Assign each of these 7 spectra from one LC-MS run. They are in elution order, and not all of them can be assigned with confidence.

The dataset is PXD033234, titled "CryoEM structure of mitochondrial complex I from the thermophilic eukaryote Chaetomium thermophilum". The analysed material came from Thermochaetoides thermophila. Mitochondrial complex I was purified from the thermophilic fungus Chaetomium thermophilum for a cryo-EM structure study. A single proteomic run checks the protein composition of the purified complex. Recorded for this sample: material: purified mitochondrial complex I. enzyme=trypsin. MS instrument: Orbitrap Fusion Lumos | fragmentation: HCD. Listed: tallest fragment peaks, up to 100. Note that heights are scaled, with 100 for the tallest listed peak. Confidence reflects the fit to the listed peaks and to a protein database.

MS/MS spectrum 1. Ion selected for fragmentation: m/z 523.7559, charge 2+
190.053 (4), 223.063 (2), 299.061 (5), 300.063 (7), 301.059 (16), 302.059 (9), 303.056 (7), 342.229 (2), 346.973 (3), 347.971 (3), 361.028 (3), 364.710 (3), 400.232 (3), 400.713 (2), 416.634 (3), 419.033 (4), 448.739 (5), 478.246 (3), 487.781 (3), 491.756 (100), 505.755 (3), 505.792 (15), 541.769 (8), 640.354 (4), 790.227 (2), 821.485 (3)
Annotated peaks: 400.232 -> y3 +PQR; 364.710 -> y6^2 +ATR; 190.053 -> b1 +(ac)-M(ox); 640.354 -> y5-17; 491.756 -> prec-64^2
Call: (ac)-M(ox)EATRPQR
Posterior probability: 0.90

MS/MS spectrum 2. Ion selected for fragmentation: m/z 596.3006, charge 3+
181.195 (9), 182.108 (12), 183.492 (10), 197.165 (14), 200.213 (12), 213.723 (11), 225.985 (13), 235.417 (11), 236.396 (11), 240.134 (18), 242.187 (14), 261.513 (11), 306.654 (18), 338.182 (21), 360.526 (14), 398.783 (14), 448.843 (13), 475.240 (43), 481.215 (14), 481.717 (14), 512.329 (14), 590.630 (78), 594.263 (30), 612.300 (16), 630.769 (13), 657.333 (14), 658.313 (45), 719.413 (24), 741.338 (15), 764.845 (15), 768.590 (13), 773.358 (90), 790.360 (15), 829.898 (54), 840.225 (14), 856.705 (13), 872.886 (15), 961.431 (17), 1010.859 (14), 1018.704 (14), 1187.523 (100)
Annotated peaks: 338.182 -> y2 +YR; 475.240 -> y3 +H; 612.300 -> y4 +H; 306.654 -> y4^2; 741.338 -> y5 +E; 961.431 -> y7 +GY; 481.215 -> y7^2; 1187.523 -> y9 +PE; 594.263 -> y9^2; 658.313 -> y10^2 +K; 773.358 -> y12^2 +TE; 829.898 -> y13^2 +L; 242.187 -> b2 +KL; 764.845 -> y12-17^2; 590.630 -> prec-17^3; 481.717 -> y7^2 isotope
Call: KLTEKPEGYEHHYR
Posterior probability: 0.99

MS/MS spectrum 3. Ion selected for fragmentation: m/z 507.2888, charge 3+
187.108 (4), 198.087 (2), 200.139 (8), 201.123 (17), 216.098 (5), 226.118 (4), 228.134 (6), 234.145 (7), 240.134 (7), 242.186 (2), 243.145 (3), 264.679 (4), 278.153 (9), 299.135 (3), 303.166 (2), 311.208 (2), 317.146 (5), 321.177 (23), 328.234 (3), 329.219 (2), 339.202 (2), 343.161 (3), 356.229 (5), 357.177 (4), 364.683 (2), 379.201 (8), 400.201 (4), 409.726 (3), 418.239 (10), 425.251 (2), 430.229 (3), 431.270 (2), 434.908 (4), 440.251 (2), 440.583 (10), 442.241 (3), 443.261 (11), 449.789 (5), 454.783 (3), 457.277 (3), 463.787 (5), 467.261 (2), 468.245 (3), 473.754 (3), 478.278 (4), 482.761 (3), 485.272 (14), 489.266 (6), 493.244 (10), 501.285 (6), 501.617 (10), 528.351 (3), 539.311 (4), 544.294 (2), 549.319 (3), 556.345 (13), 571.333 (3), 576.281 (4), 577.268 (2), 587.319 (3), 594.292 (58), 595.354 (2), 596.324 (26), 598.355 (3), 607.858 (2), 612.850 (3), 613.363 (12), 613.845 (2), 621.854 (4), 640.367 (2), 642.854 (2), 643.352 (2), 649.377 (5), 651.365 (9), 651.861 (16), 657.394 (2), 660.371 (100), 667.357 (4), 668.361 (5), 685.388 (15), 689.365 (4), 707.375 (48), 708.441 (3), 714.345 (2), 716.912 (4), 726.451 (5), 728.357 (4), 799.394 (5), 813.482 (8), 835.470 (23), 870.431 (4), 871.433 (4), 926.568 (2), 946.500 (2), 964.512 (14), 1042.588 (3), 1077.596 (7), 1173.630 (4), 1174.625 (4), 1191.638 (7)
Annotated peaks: 278.153 -> y2 +MK; 379.201 -> y3 +T; 493.244 -> y4 +N; 594.292 -> y5 +T; 707.375 -> y6 +I; 835.470 -> y7 +K; 418.239 -> y7^2; 964.512 -> y8 +E; 482.761 -> y8^2; 1077.596 -> y9 +I; 1191.638 -> y10 +N; 596.324 -> y10^2; 660.371 -> y11^2 +K; 440.583 -> y11^3; 716.912 -> y12^2 +I; 478.278 -> y12^3; 201.123 -> b2 +SI; 329.219 -> b3 +K; 443.261 -> b4 +N; 556.345 -> b5 +I; 685.388 -> b6 +E; 813.482 -> b7 +K; 926.568 -> b8 +I; 463.787 -> b8^2; 571.333 -> b10^2 +TN; 621.854 -> b11^2 +T; 576.281 -> y5-18; 577.268 -> y5-17; 689.365 -> y6-18; 409.726 -> y7-17^2; 946.500 -> y8-18; 473.754 -> y8-18^2; 1173.630 -> y10-18; 587.319 -> y10-18^2; 651.365 -> y11-18^2; 651.861 -> y11-17^2; 311.208 -> b3-18; 425.251 -> b4-18; 668.361 -> b6-17; 454.783 -> b8-18^2; 612.850 -> b11-18^2; 528.351 -> a5; 657.394 -> a6; 501.285 -> prec-18^3; 501.617 -> prec-17^3; 198.087 -> int(TN-18); 200.139 -> int(NI-28); 216.098 -> int(TN); 228.134 -> int(NI); 242.186 -> int(IK); 243.145 -> int(KN); 299.135 -> int(TNT-18); 317.146 -> int(TNT); 356.229 -> int(IKN); 357.177 -> int(NIE); 430.229 -> int(ITNT); 457.277 -> int(KITN); 485.272 -> int(KNIE); 1174.625 -> y10-18 isotope
Call: SIKNIEKITNTMK
Posterior probability: 0.99

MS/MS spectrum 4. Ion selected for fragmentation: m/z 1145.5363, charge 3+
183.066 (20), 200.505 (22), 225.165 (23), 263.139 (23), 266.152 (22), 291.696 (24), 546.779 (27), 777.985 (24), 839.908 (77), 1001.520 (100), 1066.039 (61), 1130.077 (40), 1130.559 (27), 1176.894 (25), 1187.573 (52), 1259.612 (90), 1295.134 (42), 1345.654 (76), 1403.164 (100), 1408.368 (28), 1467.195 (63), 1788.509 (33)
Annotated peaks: 839.908 -> y17^2; 1001.520 -> y20^2 +PLI; 1066.039 -> y21^2 +E; 1130.077 -> y22^2 +Q; 1187.573 -> y23^2 +D; 1259.612 -> y25^2 +GS; 1295.134 -> y26^2 +A; 1345.654 -> y27^2 +T; 1403.164 -> y28^2 +D; 1467.195 -> y30^2 +GA
Call: SGIEDGADTAGSDQEPLIGSSSSSAASPSSQLNRR
Posterior probability: 0.90

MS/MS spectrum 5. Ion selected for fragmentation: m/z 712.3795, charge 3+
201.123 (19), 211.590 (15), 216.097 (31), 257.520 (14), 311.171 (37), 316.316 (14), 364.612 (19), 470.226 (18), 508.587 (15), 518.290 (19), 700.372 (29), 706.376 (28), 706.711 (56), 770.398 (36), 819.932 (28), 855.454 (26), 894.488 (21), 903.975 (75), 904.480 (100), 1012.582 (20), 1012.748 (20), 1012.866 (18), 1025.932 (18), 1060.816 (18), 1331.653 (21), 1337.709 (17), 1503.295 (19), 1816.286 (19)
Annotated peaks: 894.488 -> y7; 1337.709 -> y11; 770.398 -> y13^2 +SD; 819.932 -> y14^2 +V; 855.454 -> y15^2 +A; 903.975 -> y16^2 +P; 216.097 -> b2 +QS; 311.171 -> b3-18; 706.376 -> prec-18^3; 706.711 -> prec-17^3; 201.123 -> int(SL); 470.226 -> int(PAVSD); 904.480 -> y16^2 isotope
Call: QSLPAVSDVTKDTLEEFKK
Posterior probability: 0.90

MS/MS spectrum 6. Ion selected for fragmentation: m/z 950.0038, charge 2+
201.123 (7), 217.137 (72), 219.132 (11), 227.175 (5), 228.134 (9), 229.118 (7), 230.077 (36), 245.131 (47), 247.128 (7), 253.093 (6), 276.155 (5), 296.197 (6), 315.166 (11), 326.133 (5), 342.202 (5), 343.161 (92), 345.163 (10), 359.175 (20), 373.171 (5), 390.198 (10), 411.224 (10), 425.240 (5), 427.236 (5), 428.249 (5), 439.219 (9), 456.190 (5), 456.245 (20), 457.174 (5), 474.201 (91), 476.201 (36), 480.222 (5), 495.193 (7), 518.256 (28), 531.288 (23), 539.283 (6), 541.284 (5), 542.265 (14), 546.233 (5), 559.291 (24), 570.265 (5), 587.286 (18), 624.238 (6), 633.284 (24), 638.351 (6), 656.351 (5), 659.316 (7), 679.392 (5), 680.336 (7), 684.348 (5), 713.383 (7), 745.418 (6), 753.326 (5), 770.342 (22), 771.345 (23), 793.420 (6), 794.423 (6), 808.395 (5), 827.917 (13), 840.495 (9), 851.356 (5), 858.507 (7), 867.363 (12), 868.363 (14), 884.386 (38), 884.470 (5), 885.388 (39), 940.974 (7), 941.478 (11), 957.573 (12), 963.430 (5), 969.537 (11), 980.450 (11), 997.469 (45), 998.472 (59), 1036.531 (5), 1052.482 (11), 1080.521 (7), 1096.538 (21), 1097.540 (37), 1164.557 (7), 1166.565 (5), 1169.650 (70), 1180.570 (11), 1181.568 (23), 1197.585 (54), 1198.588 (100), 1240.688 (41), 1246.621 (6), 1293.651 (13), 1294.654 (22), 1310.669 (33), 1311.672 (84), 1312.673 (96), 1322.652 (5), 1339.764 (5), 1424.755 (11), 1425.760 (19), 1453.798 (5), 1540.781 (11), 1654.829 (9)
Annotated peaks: 531.288 -> y5; 745.418 -> y7 +TL; 858.507 -> y8 +I; 957.573 -> y9 +V; 1169.650 -> y11 +PD; 1240.688 -> y12 +A; 1339.764 -> y13 +V; 1453.798 -> y14 +N; 659.316 -> b6; 840.495 -> y8-18
Call: LAC(cam)TNVAPDVITLPASTR
Posterior probability: 0.90

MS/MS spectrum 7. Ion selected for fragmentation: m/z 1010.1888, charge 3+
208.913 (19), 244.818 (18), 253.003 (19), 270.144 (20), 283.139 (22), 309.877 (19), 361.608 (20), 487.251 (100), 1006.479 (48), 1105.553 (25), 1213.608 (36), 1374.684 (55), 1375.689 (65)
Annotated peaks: 487.251 -> y4; 1006.479 -> y8; 1105.553 -> y9 +V; 1374.684 -> y12 +PTA; 283.139 -> b3 +GPQ; 270.144 -> int(PTA); 1375.689 -> y12 isotope
Call: GPQLPTVAETLTLDAFPTAVYNLEPDQK
Posterior probability: 0.60
Alternative assignments: another sequence or form 0.40